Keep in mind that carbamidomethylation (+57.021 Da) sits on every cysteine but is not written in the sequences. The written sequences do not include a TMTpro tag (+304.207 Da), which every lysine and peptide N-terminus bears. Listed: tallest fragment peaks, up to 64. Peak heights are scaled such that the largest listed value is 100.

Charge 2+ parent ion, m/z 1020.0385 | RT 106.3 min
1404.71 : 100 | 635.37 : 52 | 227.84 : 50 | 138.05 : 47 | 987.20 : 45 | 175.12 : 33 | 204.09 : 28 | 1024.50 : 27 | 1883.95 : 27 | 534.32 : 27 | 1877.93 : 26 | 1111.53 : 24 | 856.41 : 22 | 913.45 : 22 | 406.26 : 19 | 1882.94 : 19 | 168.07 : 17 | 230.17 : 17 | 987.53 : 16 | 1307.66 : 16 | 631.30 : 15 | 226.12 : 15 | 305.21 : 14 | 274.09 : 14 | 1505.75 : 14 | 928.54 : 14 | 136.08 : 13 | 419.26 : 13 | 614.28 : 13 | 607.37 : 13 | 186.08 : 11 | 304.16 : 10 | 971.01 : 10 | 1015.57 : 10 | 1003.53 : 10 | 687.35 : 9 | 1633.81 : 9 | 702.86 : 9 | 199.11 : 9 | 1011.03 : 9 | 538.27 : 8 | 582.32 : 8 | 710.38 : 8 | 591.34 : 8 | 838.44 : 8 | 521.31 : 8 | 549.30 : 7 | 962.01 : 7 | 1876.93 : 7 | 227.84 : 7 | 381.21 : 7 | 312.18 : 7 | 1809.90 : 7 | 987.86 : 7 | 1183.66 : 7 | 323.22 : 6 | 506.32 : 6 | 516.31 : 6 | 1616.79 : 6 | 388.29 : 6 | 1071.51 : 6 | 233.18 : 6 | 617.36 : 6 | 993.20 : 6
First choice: TQTPPVSPAPQPTEER
Estimated confidence: very strong, 99%
Formula: C82[13C]7H144N22[15N]2O30
Calculated monoisotopic mass: 2038.0656 Da
Error: -1.5 ppm
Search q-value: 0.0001
Protein's organism: Homo sapiens
Fragment matches:
y1 175.12
internal TP 199.11
internal PQ 226.12
y2 304.16
whole tag 305.21
internal PPVS 381.21
b1 406.26
a2 506.32
b2-H2O 516.31
b2 534.32
internal PPVSPA 549.30
a3 607.37
y5-NH3 614.28
b3-H2O 617.36
y5 631.30
b3 635.37
y13²⁺ 702.86
y7 856.41
b6 928.54
parent-H2O²⁺ 1011.03
b7 1015.57
y9 1024.50
y10 1111.53
b9 1183.66
y12 1307.66
y13 1404.71
y14 1505.75
y15-NH3 1616.79
y15 1633.81

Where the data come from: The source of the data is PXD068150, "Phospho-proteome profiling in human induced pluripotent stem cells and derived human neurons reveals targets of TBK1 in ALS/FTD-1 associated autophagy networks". Taxon: Homo sapiens. Sample conditions: method: TMTpro 18-plex, Orbitrap HCD MS2. Protein digestion was performed with trypsin. Ions fragmented via HCD.